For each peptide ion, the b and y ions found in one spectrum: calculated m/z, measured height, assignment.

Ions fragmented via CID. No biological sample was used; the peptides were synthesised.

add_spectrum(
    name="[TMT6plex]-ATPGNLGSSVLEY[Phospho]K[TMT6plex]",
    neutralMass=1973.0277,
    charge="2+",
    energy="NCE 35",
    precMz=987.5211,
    mz=np.array([301.207,376.276,402.255,499.308,556.329,619.305,670.372,709.860,738.371,748.348,783.456,786.897,837.421,840.478,861.432,927.510,960.500,1014.542,1047.532,1113.610,1134.565,1191.586,1226.694,1304.670,1355.737,1418.713,1475.734,1572.787,1598.766,1673.835]),
    intensity=np.array([21,40,77,4,10,58,43,3,4,8,51,30,14,26,87,34,59,21,32,40,27,60,36,29,45,11,38,100,16,6]),
    label=["b1","y1","b2","b3","b4","y2","b5","y10^2+","y11^2+","y3","b6","y12^2+","y13^2+","b7","y4","b8","y5","b9","y6","b10","y7","y8","b11","y9","b12","y10","y11","y12","b13","y13"]
)

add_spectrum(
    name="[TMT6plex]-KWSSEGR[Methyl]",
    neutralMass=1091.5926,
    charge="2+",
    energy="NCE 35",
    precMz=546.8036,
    mz=np.array([189.135,231.619,246.156,358.265,359.708,368.175,375.199,424.229,452.740,462.231,631.377,718.409,735.342,847.451,904.473]),
    intensity=np.array([13,5,63,3,3,1,4,2,5,7,9,14,7,100,32]),
    label=["y1","y4^2+","y2","b1","b4^2+","y6^2+","y3","b5^2+","b6^2+","y4","b3","b4","y6","b5","b6"]
)

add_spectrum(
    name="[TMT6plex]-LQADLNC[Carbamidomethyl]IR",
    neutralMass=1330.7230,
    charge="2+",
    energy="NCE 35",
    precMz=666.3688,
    mz=np.array([288.203,343.254,431.216,448.234,471.313,542.350,562.277,675.361,770.461,790.388,861.425,884.504,989.483,1044.535,1157.619]),
    intensity=np.array([2,24,2,4,24,12,7,100,17,13,20,18,30,19,15]),
    label=["y2","b1","y7^2+","y3","b2","b3","y4","y5","b5","y6","y7","b6","y8","b7","b8"]
)

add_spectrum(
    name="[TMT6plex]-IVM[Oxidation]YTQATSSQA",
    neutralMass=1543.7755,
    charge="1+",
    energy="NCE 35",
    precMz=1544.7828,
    mz=np.array([442.323,589.358,692.321,752.421,793.369,853.469,956.432,981.528,1052.565,1103.467,1153.612,1202.536,1240.645,1327.677,1455.735]),
    intensity=np.array([12,22,4,32,5,38,1,82,100,3,95,5,42,34,100]),
    label=["b2","b3","y7","b4","y8","b5","y9","b6","b7","y10","b8","y11","b9","b10","b11"]
)

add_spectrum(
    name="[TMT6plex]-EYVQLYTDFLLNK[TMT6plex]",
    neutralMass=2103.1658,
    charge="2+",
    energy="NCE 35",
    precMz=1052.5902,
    mz=np.array([359.213,376.276,489.795,490.319,522.276,603.403,621.345,716.487,749.403,791.956,862.487,863.555,873.487,978.582,1025.551,1079.630,1126.598,1241.625,1242.693,1355.777,1388.694,1483.836,1501.778,1582.904,1614.862,1728.905,1745.968]),
    intensity=np.array([19,17,3,22,35,26,39,17,66,1,55,100,1,22,37,37,12,54,94,29,15,22,17,11,10,7,8]),
    label=["b1","y1","y6^2+","y2","b2","y3","b3","y4","b4","y11^2+","b5","y5","y12^2+","y6","b6","y7","b7","b8","y8","y9","b9","y10","b10","y11","b11","b12","y12"]
)

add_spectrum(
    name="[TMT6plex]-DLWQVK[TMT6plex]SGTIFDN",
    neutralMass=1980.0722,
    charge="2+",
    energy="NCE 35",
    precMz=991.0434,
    mz=np.array([345.197,458.281,614.876,644.361,658.392,686.903,737.427,753.341,772.419,793.969,867.503,871.488,925.017,1110.599,1209.668,1228.745,1315.777,1337.726,1523.806,1636.890]),
    intensity=np.array([6,6,9,6,6,2,20,3,11,28,17,7,100,4,2,4,1,1,2,1]),
    label=["b1","b2","b6^2+","b3","b7^2+","b8^2+","b9^2+","y7","b4","b10^2+","b11^2+","b5","b12^2+","y8","y9","b6","b7","y10","y11","y12"]
)

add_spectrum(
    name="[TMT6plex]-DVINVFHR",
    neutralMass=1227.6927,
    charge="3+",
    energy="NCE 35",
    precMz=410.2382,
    mz=np.array([156.593,175.119,230.127,279.661,312.178,336.682,345.197,393.224,442.759,444.266,459.246,527.798,557.350,558.315,671.393,672.358,770.461,917.529]),
    intensity=np.array([3,13,16,22,31,35,6,2,7,59,100,9,33,36,52,41,13,1]),
    label=["y2^2+","y1","y3^2+","y4^2+","y2","y5^2+","b1","y6^2+","y7^2+","b2","y3","b7^2+","b3","y4","b4","y5","b5","b6"]
)

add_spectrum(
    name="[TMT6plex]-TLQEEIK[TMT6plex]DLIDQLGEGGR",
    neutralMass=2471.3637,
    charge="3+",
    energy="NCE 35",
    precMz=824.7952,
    mz=np.array([289.162,331.218,358.688,416.201,444.302,472.743,475.226,572.361,586.799,588.310,650.897,701.403,708.411,716.369,764.953,765.428,830.446,831.396,879.008,886.491,943.038,943.530,944.480,951.013,999.580,1015.042,1028.091,1057.564,1071.584,1092.612,1121.123,1149.633,1172.591]),
    intensity=np.array([4,3,1,1,3,2,3,6,2,4,8,8,56,75,28,19,8,13,100,7,8,8,7,4,6,4,3,18,8,11,4,11,6]),
    label=["y3","b1","y7^2+","y8^2+","b2","y9^2+","y5","b3","y11^2+","y6","b7^2+","b4","b8^2+","y7","b9^2+","y12^2+","b5","y8","b11^2+","y14^2+","b12^2+","b6","y9","y15^2+","b13^2+","y16^2+","b14^2+","y10","y17^2+","b15^2+","b16^2+","b17^2+","y11"]
)

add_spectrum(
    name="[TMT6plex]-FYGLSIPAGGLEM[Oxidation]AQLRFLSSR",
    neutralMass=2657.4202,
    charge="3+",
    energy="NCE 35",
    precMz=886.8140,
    mz=np.array([710.407,797.440,910.524,1141.602]),
    intensity=np.array([50,100,100,100]),
    label=["b4","b5","b6","y21^2+"]
)

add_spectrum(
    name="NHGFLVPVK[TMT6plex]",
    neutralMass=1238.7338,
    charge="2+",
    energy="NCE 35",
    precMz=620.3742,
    mz=np.array([252.109,309.131,376.276,392.778,456.199,475.344,494.823,563.353,569.283,572.397,668.352,671.465,765.404,784.549,864.473,931.618,988.639]),
    intensity=np.array([9,4,9,1,9,1,2,7,17,100,66,23,1,14,3,5,14]),
    label=["b2","b3","y1","y5^2+","b4","y2","y7^2+","y8^2+","b5","y3","b6","y4","b7","y5","b8","y6","y7"]
)

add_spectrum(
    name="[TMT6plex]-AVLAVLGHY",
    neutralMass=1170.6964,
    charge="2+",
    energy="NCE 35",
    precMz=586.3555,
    mz=np.array([301.207,319.140,376.162,400.276,489.246,495.819,513.360,659.351,683.465,772.435,796.549,853.571,871.504,990.630]),
    intensity=np.array([11,21,17,6,14,80,20,2,50,2,47,100,2,1]),
    label=["b1","y2","y3","b2","y4","b8^2+","b3","y6","b5","y7","b6","b7","y8","b8"]
)

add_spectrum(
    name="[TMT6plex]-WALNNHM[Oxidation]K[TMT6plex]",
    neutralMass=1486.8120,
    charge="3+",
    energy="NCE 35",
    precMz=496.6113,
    mz=np.array([330.689,376.276,387.710,483.261,523.311,556.779,600.371,714.414,828.457]),
    intensity=np.array([50,100,17,83,83,50,17,33,67]),
    label=["y3^2+","y1","y4^2+","b6^2+","y2","b7^2+","b3","b4","b5"]
)

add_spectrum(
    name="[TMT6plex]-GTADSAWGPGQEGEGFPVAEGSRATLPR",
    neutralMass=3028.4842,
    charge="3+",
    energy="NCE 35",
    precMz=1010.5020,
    mz=np.array([385.256,388.239,400.741,429.251,459.276,486.303,529.291,557.341,574.303,627.352,661.335,700.886,713.442,729.397,732.373,793.918,800.474,822.429,857.495,886.950,918.452,950.979,975.473,979.490,986.538,1028.016,1056.527,1057.575,1072.526,1129.548,1149.567,1185.085,1228.601,1237.083,1253.696,1257.606,1272.601,1286.115,1321.633,1323.125,1372.157,1379.667,1386.649,1400.765,1428.193,1443.670,1457.786,1572.713,1643.850,1772.893,1776.803]),
    intensity=np.array([2,2,4,15,4,4,4,8,32,9,8,2,4,38,17,4,6,34,9,13,28,11,83,28,30,11,28,8,4,4,17,11,100,17,6,9,8,4,8,4,9,11,11,17,17,4,4,11,4,2,6]),
    label=["y3","b2","y7^2+","y8^2+","b3","y4","y10^2+","y5","b4","y12^2+","b5","y13^2+","y6","y14^2+","b6","y15^2+","y7","y16^2+","y8","y17^2+","b7","y18^2+","b8","y19^2+","y9","y20^2+","y21^2+","y10","b9","b10","y22^2+","y23^2+","y24^2+","b23^2+","y12","b11","b24^2+","y25^2+","y26^2+","b25^2+","y27^2+","b26^2+","b12","y13","b27^2+","b13","y14","b14","y16","y17","b16"]
)